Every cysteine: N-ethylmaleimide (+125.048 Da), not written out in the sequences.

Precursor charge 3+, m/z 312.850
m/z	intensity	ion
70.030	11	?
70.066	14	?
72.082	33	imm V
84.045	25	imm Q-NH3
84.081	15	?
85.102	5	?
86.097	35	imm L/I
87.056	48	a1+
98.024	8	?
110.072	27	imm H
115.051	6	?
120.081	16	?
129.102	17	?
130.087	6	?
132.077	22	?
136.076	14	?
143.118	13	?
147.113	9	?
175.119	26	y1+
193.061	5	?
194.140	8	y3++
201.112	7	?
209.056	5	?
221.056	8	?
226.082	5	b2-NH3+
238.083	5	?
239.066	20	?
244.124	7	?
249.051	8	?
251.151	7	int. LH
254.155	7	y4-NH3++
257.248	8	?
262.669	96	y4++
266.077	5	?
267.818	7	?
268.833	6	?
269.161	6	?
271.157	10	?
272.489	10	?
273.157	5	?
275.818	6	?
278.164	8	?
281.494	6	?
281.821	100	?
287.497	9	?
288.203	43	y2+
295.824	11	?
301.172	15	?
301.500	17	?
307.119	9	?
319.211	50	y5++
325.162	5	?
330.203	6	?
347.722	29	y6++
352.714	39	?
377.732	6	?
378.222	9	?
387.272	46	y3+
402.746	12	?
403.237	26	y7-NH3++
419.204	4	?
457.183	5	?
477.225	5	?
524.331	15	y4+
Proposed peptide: NQGLHVLR
Posterior probability: 99%
PTMs: none
Elemental formula: C40H69N15O11
Bond coverage: 6 of 7
Neutral mass: 935.528 Da
Stretches of unproven order: N1-Q2

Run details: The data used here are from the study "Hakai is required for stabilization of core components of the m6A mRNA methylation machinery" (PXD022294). Species of origin: Drosophila melanogaster. Experimental condition: strain: S2R+; material: cells; genotype: control knockdown (lacZ dsRNA). Digestion of the proteins employed trypsin. Run on Q Exactive Plus, fragmented with HCD.